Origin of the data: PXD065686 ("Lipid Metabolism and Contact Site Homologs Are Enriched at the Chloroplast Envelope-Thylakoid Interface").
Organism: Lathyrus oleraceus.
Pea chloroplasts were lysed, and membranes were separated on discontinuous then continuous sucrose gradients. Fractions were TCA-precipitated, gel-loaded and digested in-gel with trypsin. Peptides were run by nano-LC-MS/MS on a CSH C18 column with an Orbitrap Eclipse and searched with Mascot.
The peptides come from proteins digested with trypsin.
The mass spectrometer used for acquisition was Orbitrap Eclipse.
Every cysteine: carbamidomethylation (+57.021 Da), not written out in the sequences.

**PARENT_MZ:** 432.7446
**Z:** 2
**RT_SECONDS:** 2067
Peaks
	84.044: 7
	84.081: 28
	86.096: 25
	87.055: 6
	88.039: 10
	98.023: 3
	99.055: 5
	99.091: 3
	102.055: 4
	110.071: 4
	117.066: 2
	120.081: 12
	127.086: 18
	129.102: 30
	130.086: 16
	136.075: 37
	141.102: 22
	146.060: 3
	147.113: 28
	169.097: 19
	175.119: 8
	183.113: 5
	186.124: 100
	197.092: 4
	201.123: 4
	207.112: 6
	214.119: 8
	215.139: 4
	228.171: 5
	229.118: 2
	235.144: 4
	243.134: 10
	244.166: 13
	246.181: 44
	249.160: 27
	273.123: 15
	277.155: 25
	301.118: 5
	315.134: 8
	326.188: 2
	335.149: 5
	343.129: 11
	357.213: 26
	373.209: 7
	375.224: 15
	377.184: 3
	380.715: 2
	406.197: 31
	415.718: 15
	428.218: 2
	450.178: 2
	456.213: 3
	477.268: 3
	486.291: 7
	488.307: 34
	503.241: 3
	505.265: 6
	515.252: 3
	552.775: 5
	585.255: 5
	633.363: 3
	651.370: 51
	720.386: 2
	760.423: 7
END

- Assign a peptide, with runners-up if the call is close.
  NVYLEVK
Assignment confidence: 99%
Other candidates: -

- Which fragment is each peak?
  y1 = 147.11 | y2 = 246.18 | y3 = 375.22 | y4 = 488.31 | y5 = 651.37 | y5^2 = 326.19 | b2 = 214.12 | b3 = 377.18 | y1-H2O = 129.10 | y1-NH3 = 130.09 | y2-H2O = 228.17 | y3-H2O = 357.21 | y5-H2O = 633.36 | b2-NH3 = 197.09 | a1 = 87.06 | a2 = 186.12 | internal EV-CO = 201.12 | internal LE-CO = 215.14 | internal EV = 229.12 | internal LE = 243.13 | internal YL-CO = 249.16 | internal YL = 277.16 | internal YLE = 406.20 | internal VYLE = 505.27 | imm E-H2O = 84.04 | imm K-NH3 = 84.08 | imm L/I = 86.10 | imm E = 102.06 | imm Y = 136.08